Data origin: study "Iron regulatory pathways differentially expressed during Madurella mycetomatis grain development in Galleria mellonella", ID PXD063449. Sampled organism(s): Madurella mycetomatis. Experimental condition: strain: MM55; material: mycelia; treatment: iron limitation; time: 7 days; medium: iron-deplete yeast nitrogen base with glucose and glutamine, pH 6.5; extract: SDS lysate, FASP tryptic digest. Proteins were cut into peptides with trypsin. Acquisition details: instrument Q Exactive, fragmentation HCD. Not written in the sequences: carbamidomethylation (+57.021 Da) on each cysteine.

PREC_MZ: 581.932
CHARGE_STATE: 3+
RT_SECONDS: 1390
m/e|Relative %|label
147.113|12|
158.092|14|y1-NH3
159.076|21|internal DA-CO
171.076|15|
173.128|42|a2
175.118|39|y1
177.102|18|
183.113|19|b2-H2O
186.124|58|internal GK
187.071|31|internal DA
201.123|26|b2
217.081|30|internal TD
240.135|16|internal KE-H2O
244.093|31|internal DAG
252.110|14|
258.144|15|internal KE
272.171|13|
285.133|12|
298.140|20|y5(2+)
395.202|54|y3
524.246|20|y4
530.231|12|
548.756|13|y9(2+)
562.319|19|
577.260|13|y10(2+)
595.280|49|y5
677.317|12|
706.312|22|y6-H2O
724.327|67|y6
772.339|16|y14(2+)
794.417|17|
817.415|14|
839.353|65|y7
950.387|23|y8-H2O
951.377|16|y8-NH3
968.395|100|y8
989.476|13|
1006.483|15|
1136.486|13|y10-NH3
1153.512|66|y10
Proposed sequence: VTDAGFGKEDEAEYGR, 0.99
Calculated mass: 1742.7748 Da
Matched intensity: 83%
Backbone bonds with an ion: 10 of 15
From protein: Oxidoreductase YdgJ (MMYC01_206134, A0A175W237)
Location: 285-300